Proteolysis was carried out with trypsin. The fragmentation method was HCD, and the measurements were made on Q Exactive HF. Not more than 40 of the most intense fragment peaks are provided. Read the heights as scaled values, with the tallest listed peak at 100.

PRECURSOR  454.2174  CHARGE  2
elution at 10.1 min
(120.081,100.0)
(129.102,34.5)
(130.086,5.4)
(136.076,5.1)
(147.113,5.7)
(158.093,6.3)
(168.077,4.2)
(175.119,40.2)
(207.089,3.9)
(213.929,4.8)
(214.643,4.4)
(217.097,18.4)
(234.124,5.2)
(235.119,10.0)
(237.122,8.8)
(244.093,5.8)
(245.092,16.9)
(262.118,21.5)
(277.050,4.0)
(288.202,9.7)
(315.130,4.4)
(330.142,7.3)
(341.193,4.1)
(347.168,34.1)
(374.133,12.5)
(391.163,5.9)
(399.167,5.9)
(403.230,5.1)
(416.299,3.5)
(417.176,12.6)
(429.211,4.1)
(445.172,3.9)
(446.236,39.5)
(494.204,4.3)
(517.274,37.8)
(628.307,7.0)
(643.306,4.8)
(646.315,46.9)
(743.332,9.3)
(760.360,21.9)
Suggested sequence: FNEAVGDR
Probability: 99%
PTMs: none
Monoisotopic mass: 906.4195 Da
Precursor error: +0.8 ppm
Backbone bonds with an ion: 6 of 7
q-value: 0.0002
Assigned peaks:
  120.081 immonium F
  158.093 y1-NH3
  175.119 y1
  234.124 a2
  244.093 internal NE
  245.092 b2-NH3
  262.118 b2
  315.130 internal NEA
  330.142 y3-NH3
  347.168 y3
  374.133 b3-NH3
  391.163 b3
  429.211 y4-NH3
  445.172 b4-NH3
  446.236 y4
  517.274 y5
  628.307 y6-H2O
  646.315 y6
  743.332 y7-NH3
  760.360 y7